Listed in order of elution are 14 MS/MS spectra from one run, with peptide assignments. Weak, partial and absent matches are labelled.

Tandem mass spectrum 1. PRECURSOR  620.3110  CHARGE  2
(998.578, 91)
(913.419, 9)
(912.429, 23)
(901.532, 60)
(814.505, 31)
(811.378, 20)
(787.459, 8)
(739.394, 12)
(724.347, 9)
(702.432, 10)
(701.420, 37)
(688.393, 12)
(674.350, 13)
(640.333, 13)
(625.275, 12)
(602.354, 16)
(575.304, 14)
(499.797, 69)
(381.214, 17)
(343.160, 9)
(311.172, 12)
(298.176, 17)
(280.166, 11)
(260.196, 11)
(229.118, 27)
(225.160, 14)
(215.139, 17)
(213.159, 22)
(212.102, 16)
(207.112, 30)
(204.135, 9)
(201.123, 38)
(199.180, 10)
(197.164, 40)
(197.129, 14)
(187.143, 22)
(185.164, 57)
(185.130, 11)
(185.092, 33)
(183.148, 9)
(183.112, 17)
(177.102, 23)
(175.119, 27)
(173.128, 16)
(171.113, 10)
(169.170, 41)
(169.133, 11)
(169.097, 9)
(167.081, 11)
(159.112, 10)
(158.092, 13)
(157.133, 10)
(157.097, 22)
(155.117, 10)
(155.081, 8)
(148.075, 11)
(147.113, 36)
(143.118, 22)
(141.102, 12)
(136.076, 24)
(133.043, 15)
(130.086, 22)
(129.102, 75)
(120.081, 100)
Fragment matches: 136.08 immonium Y | 201.12 a2 | 229.12 b2 | 381.21 y3 | 625.28 y5 | 724.35 y6 | 811.38 y7 | 912.43 y8
First choice: LDVTSVEDYKA
Reliability: 90%
Modifications: none; Explained intensity: 12%; Cleavage: one end was not made by the enzyme; Order taken from the database: L1-D2, E7-D8, Y9-A11

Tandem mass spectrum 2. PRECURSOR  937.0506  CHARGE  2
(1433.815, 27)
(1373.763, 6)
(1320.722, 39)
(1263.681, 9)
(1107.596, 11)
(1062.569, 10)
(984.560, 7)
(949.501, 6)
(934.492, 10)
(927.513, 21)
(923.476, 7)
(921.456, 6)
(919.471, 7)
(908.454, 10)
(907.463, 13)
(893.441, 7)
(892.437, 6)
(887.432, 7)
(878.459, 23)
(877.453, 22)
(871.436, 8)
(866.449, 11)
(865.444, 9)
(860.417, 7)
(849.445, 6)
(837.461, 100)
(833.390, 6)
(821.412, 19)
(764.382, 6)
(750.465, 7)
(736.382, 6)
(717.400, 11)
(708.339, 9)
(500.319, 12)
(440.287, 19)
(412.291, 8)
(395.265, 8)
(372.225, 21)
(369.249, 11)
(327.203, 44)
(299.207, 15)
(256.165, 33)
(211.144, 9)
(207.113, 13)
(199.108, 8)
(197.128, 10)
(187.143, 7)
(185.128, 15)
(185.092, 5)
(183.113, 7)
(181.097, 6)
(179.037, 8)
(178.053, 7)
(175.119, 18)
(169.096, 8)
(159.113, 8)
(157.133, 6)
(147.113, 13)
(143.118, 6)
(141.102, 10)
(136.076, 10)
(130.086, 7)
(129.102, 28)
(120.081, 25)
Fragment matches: 129.10 y1-18 | 130.09 y1-17 | 147.11 y1 | 157.13 a2 | 185.13 b2 | 256.17 b3 | 299.21 a4 | 327.20 b4 | 369.25 int(AAIL) | 372.23 y4 | 412.29 a5 | 440.29 b5 | 500.32 y5 | 717.40 y14^2 | 750.47 y7 | 1107.60 y10 | 1263.68 y12 | 1320.72 y13 | 1373.76 b14 | 1433.82 y14
First choice: LAAAILGGVDQ[Deamidated]IHIKPGAK
Reliability: 95%
Modifications: deamidation on Q11; Explained intensity: 40%; Order taken from the database: L1-A2, G8-V9, D10-I12, H13-I14, P16-A18

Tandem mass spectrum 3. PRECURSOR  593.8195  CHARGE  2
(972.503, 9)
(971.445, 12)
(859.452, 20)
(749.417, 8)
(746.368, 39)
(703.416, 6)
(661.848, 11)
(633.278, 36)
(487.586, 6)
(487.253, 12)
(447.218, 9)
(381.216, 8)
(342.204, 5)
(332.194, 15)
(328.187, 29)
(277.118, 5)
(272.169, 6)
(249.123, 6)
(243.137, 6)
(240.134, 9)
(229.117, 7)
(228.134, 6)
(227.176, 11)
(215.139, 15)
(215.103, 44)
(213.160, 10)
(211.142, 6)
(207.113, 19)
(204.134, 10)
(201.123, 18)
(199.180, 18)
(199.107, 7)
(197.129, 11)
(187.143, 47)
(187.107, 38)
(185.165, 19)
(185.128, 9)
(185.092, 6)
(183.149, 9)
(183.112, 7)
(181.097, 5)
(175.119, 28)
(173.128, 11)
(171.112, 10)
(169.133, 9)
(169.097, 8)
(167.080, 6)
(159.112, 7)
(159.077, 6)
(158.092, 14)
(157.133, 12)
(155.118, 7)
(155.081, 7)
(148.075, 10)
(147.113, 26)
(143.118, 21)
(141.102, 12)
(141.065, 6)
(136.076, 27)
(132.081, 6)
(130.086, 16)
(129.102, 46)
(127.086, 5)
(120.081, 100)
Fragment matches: 129.10 y1-18 | 130.09 y1-17 | 147.11 y1 | 187.11 a2 | 204.13 y2 | 215.10 b2 | 328.19 b3 | 332.19 y4 | 447.22 y5 | 633.28 y7 | 746.37 y8 | 859.45 y9
First choice: N[Deamidated]VLLLGEDGAGK
Reliability: 98%
Modifications: deamidation on N1; Explained intensity: 34%; Order taken from the database: N1-V2, G6-E7, G9-A10

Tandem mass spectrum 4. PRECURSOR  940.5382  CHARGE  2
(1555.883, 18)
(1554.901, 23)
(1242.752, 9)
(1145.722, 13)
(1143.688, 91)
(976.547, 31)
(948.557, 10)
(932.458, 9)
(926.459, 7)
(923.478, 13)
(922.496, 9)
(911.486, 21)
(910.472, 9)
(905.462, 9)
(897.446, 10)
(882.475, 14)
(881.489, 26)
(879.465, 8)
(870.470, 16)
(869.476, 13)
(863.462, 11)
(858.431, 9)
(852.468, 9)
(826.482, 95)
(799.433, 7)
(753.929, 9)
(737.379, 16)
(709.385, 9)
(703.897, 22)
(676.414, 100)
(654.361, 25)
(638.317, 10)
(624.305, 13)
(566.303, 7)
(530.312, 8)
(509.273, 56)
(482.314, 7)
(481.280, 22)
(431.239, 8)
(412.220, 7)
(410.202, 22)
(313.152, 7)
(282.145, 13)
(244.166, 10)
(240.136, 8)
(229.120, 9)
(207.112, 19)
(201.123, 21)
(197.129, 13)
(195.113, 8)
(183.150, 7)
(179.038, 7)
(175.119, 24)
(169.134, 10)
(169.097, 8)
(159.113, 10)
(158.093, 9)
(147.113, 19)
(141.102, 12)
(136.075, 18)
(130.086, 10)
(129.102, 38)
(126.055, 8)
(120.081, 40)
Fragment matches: 129.10 y1-18 | 130.09 y1-17 | 147.11 y1 | 201.12 a2 | 229.12 b2 | 282.15 int(PPS) | 313.15 int(PSGA) | 410.20 int(PPSGA) | 412.22 int(PSGAV) | 431.24 int(PPHV) | 482.31 y4 | 509.27 int(PPSGAV) | 530.31 int(PPHVV) | 638.32 b7 | 676.41 y6 | 709.39 a8 | 737.38 b8 | 826.48 y17^2 | 1143.69 y11 | 1242.75 y12 | 1554.90 y16
First choice: N[Deamidated]LPPSGAVPVTGIPPHVVK
Reliability: 85%
Modifications: deamidation on N1; Explained intensity: 50%; Order taken from the database: N1-L2, P4-A7, P9-I13, H16-V18

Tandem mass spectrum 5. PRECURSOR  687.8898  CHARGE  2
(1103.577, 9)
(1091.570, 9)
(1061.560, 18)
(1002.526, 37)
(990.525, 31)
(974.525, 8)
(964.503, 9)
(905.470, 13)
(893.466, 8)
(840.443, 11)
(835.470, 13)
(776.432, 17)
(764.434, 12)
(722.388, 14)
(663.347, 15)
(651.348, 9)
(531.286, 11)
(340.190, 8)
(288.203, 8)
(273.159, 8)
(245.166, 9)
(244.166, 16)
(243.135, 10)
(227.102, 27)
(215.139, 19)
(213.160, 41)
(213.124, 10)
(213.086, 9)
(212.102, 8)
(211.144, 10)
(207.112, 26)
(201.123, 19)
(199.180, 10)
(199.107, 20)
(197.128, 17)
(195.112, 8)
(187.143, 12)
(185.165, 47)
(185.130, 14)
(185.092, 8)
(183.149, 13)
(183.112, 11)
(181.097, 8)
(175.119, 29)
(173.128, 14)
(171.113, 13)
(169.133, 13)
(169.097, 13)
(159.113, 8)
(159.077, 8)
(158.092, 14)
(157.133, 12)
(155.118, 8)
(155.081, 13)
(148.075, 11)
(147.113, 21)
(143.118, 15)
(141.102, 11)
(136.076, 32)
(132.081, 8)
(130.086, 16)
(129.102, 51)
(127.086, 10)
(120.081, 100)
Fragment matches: 136.08 immonium Y | 185.17 a2 | 213.16 b2 | 531.29 y9^2 | 722.39 y6 | 835.47 y7 | 964.50 y8 | 1061.56 y9
First choice: VLTPELYAELRA
Reliability: 85%
Modifications: none; Explained intensity: 17%; Cleavage: one end was not made by the enzyme; Order taken from the database: V1-L2, Y7-A12

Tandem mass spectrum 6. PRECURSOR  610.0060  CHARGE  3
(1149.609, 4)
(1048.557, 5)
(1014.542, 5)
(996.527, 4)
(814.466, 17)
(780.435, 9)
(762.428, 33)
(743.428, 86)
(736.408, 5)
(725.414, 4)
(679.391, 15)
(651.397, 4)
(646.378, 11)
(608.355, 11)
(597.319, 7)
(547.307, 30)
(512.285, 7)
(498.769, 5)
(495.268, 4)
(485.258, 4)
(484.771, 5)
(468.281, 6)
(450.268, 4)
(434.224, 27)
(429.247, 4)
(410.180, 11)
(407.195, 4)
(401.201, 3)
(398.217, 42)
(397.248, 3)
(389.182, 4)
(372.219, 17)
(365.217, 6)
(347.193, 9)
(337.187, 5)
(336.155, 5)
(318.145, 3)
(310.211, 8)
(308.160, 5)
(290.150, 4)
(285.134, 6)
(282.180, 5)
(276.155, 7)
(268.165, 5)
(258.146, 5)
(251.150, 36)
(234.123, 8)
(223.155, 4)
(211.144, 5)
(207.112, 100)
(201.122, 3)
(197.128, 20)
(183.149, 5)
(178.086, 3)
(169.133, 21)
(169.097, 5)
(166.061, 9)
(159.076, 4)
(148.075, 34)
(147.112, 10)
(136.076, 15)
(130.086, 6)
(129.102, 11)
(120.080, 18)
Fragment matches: 120.08 immonium F | 136.08 immonium Y | 201.12 y2-17 | 223.16 a2 | 251.15 b2 | 268.17 int(APV) | 282.18 int(PLA) | 310.21 int(PVI) | 318.15 int(ATY-18) | 336.16 int(ATY) | 347.19 y3 | 398.22 b3 | 401.20 y4-17 | 429.25 int(FPLA) | 468.28 int(PVISA) | 495.27 b4 | 498.77 b9-18^2 | 597.32 int(PVISAE) | 608.36 b5 | 651.40 a6 | 679.39 b6 | 762.43 b7-18 | 780.44 b7 | 814.47 y8 | 996.53 b9-18 | 1014.54 b9 | 1048.56 y10 | 1149.61 y11
First choice: IHFPLATYAPVISAEKA
Reliability: 99%
Modifications: none; Explained intensity: 36%; Cleavage: one end was not made by the enzyme; Order taken from the database: I1-H2, Y8-A9, P10-A14, E15-A17

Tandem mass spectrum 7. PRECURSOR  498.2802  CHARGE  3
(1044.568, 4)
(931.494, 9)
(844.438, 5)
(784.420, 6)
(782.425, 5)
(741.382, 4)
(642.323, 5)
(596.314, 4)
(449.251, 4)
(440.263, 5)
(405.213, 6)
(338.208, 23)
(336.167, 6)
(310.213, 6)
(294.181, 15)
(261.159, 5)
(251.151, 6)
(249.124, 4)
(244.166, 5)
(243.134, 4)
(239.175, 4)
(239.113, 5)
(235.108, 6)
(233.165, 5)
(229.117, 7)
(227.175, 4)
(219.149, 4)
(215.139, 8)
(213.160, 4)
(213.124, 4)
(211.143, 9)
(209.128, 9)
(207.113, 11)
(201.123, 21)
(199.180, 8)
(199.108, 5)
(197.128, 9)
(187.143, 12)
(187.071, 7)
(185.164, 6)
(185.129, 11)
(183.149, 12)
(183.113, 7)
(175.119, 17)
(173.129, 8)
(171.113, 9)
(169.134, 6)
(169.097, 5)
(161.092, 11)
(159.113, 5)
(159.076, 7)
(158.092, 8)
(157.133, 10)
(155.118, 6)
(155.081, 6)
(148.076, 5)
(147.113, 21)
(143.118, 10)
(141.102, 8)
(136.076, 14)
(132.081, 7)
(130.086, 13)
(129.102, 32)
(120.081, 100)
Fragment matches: 120.08 immonium F | 129.10 y1-18 | 130.09 y1-17 | 147.11 y1 | 183.15 a2 | 211.14 b2 | 294.18 y2 | 336.17 int(PTH) | 405.21 y3-18 | 449.25 b4 | 784.42 y6 | 931.49 y7 | 1044.57 y8
First choice: IPTHLFTFIQ[Deamidated]FK
Reliability: 90%
Modifications: deamidation on Q10; Explained intensity: 38%; Order taken from the database: I1-P2, T3-H4, T7-Q10

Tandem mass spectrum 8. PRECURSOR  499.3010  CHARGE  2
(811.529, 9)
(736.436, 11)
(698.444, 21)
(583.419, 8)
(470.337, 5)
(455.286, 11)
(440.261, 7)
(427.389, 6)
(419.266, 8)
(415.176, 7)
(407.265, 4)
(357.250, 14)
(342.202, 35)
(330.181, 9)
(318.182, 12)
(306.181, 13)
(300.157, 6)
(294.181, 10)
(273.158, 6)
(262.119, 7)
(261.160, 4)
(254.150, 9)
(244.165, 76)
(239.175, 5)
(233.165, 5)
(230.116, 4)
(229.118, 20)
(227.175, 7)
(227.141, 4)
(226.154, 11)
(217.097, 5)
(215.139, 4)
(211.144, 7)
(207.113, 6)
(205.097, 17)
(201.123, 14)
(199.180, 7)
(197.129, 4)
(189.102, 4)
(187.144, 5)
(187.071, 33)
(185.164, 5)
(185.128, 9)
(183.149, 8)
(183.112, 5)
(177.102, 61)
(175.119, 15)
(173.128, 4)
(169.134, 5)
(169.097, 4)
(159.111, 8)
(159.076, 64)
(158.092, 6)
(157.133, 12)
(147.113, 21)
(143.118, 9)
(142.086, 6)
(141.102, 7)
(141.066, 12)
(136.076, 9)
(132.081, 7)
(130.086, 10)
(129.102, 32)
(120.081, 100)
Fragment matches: 129.10 y1-18 | 130.09 y1-17 | 147.11 y1 | 159.08 a2 | 187.07 b2 | 226.15 y2-18 | 227.14 y2-17 | 244.17 y2 | 300.16 b3 | 342.20 int(LDL) | 357.25 y3 | 455.29 int(LDLL) | 470.34 y4 | 583.42 y5 | 698.44 y6 | 811.53 y7
First choice: N[Deamidated]ALDLLLPK
Reliability: 98%
Modifications: deamidation on N1; Explained intensity: 41%; Order taken from the database: N1-A2

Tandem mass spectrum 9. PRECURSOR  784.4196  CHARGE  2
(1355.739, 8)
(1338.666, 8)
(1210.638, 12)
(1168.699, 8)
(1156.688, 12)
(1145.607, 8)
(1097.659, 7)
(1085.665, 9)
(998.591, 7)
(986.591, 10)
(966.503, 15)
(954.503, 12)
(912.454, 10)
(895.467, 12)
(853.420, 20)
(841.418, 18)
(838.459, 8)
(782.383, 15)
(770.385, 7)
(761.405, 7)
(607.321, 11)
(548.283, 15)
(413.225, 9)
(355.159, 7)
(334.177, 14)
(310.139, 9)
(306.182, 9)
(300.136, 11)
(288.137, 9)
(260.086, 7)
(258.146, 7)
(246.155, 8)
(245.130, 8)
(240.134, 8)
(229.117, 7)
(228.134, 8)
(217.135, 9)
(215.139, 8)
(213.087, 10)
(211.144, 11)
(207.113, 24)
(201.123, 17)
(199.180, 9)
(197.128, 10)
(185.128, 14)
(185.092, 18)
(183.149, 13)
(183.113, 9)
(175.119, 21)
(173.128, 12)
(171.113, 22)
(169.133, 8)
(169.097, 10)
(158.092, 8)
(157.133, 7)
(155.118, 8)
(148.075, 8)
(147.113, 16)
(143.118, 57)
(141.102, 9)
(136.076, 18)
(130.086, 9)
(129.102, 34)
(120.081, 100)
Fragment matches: 129.10 y1-18 | 130.09 y1-17 | 147.11 y1 | 185.09 a2 | 213.09 b2 | 258.15 y2-18 | 310.14 b3 | 761.41 y7 | 1145.61 y11 | 1355.74 y13
First choice: N[Deamidated]PPLAEALLSGDLEK
Reliability: 70%

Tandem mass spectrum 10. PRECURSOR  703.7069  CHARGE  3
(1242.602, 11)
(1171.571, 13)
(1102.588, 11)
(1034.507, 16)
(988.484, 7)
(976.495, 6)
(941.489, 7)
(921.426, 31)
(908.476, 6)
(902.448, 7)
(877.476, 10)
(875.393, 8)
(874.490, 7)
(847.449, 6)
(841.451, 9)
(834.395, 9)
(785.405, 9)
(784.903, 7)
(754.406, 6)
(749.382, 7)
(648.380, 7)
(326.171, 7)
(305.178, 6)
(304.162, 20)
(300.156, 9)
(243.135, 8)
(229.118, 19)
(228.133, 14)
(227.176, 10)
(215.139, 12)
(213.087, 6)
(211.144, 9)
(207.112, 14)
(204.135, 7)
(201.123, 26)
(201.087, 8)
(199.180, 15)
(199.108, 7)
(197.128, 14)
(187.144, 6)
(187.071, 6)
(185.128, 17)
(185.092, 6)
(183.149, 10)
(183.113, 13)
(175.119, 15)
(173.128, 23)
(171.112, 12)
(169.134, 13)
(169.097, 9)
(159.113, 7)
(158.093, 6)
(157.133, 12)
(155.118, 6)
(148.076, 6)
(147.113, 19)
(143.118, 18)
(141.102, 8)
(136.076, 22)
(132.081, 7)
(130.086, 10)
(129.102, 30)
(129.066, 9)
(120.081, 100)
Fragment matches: 129.07 b2 | 158.09 y1-17 | 175.12 y1 | 228.13 b3 | 300.16 int(AVE) | 304.16 y2 | 749.38 y15^2 | 754.41 b9 | 784.90 y16^2 | 785.41 y16^2 13C | 834.40 y8 | 841.45 y17^2 | 921.43 y9 | 941.49 y19^2 | 1034.51 y10 | 1171.57 y11 | 1242.60 y12
First choice: GAVEALAAALAHISGATSVDQ[Deamidated]R
Reliability: 99%
Modifications: deamidation on Q21; Explained intensity: 25%; Order taken from the database: G1-A2, E4-A5, G15-D20

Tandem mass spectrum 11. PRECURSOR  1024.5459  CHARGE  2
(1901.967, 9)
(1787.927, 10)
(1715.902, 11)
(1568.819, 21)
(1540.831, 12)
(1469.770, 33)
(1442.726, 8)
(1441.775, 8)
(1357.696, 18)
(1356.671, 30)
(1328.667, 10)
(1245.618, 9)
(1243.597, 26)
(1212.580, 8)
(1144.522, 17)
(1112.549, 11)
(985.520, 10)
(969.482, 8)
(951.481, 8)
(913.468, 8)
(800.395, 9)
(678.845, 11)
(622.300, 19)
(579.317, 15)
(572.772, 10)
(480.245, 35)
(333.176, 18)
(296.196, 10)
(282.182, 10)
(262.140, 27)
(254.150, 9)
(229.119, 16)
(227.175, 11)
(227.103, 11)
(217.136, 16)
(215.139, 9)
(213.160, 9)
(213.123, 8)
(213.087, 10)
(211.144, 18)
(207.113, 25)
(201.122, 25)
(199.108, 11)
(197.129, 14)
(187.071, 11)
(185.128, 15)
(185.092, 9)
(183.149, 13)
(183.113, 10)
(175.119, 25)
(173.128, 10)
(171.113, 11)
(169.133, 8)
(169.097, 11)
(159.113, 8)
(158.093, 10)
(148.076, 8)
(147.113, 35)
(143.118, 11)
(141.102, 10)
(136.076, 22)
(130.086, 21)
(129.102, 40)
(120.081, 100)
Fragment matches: 120.08 immonium F | 129.10 y1-18 | 130.09 y1-17 | 143.12 int(AV-28) | 147.11 y1 | 171.11 int(AV) | 185.13 int(LA) | 187.07 int(DA) | 213.16 int(VL) | 217.14 a2 | 227.18 int(LL) | 262.14 y2 | 333.18 y3 | 480.25 y4 | 572.77 b10^2 | 579.32 y5 | 622.30 b11^2 | 678.85 b12^2 | 951.48 b17^2 | 1144.52 b10 | 1243.60 b11 | 1356.67 b12 | 1441.78 a13 | 1469.77 b13 | 1540.83 a14 | 1568.82 b14 | 1715.90 b15 | 1901.97 b17
First choice: MLAEDELRDAVLLVFAN[Deamidated]K
Reliability: 90%
Modifications: deamidation on N17; Explained intensity: 58%; Order taken from the database: M1-A10

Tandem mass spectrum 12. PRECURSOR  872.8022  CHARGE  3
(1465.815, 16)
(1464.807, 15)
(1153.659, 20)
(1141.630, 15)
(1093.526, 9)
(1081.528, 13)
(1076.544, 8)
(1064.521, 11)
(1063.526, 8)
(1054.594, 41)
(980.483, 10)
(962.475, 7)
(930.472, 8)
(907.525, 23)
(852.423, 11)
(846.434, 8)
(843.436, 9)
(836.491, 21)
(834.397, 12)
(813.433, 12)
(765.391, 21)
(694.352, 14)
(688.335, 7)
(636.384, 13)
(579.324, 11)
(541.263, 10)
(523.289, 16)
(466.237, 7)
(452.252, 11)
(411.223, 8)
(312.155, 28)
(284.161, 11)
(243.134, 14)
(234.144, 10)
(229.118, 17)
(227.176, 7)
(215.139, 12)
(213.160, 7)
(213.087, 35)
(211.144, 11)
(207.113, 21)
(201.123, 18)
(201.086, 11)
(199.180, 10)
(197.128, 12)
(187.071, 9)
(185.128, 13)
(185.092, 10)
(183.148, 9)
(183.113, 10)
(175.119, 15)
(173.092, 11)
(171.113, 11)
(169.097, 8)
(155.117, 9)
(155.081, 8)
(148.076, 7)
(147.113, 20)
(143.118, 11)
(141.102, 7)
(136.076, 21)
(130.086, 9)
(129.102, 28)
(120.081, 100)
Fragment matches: 120.08 immonium F | 143.12 a2 | 171.11 b2 | 201.12 y2-17 | 312.16 int(PDV) | 411.22 int(PDVV) | 452.25 y4 | 466.24 b5 | 523.29 y5 | 541.26 b11^2 | 579.32 b6 | 688.34 b14-17^2 | 694.35 b7 | 765.39 b8 | 846.43 b17-18^2 | 852.42 b9 | 907.53 y9 | 962.48 b10-18 | 980.48 b10 | 1063.53 b11-18 | 1081.53 b11
First choice: GIHSAIDASQTPDVVFASILAAFSKA
Reliability: 90%
Modifications: none; Explained intensity: 38%; Cleavage: one end was not made by the enzyme; Order taken from the database: G1-I2, H3-A5, P12-A17, S18-A21, F23-A26

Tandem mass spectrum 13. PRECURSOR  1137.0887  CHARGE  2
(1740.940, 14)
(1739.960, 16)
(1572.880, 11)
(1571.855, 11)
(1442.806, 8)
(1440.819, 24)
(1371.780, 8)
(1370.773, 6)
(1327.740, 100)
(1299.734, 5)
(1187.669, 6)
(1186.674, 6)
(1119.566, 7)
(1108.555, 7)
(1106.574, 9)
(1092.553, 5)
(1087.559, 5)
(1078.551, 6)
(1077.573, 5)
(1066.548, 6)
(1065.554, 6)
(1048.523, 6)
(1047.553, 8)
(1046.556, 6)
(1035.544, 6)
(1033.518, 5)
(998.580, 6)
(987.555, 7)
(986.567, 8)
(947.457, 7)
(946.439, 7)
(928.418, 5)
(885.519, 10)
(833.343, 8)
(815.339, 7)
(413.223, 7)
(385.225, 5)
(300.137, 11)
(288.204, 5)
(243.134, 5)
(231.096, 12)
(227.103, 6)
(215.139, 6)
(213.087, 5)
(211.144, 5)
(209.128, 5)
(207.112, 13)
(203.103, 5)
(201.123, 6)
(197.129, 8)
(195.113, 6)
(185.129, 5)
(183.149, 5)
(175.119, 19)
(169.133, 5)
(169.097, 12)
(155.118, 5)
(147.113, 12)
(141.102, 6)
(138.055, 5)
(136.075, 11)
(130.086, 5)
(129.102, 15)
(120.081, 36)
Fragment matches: 175.12 y1 | 203.10 a2 | 213.09 b2-18 | 231.10 b2 | 300.14 int(PAM) | 385.23 y4-17 | 413.22 int(PAML) | 815.34 b8-18 | 833.34 b8 | 885.52 y9 | 928.42 b9-18 | 998.58 y10 | 1327.74 y13 | 1440.82 y14 | 1571.86 y15 | 1739.96 y17
First choice: TQ[Deamidated]TSDPAMLPTMIGLLAEAGVR
Reliability: 85%
Modifications: deamidation on Q2; Explained intensity: 41%; Order taken from the database: T1-Q2, T3-D5, P6-A7, P10-M12, G14-V21

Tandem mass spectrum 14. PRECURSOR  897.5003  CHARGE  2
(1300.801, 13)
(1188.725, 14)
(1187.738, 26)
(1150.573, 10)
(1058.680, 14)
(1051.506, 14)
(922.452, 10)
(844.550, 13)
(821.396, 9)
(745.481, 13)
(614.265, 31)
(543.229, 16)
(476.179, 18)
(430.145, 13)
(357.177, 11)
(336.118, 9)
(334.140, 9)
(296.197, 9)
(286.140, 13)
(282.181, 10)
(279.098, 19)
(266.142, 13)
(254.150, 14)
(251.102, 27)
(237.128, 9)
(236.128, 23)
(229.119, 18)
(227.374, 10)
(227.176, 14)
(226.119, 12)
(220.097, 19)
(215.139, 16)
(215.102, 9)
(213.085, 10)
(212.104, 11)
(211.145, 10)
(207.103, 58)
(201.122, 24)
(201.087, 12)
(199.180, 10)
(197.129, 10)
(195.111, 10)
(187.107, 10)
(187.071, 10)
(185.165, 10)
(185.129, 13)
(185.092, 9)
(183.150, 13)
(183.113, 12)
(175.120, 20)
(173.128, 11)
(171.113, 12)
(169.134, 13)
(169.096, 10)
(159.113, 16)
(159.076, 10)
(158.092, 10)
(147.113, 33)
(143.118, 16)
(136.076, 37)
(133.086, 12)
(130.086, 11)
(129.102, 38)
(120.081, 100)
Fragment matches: 129.10 y1-18 | 130.09 y1-17 | 136.08 immonium Y | 147.11 y1 | 251.10 a2 | 279.10 b2 | 336.12 b3 | 476.18 b5-18 | 745.48 y7 | 844.55 y8 | 1058.68 y10 | 1150.57 b11 | 1187.74 y11 | 1300.80 y12
First choice: DYGSAIETLVTAISLIK
Reliability: 99%
Modifications: none; Explained intensity: 27%; Cleavage: one end was not made by the enzyme; Order taken from the database: D1-Y2, S4-A5, T8-L9, A12-I16

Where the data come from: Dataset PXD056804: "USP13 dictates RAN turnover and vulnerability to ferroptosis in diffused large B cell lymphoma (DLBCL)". Taxonomy: Homo sapiens. The study sought substrates of the deubiquitinase USP13, which is implicated in diffuse large B cell lymphoma. HEK293T cells were transfected with empty vector or a USP13 plasmid, and label-free LC-MS/MS was used to find proteins upregulated by USP13 overexpression and proteins co-immunoprecipitated with USP13. Two replicate runs per condition are included. Digestion of the proteins employed trypsin. Instrument and fragmentation method: Q Exactive, HCD.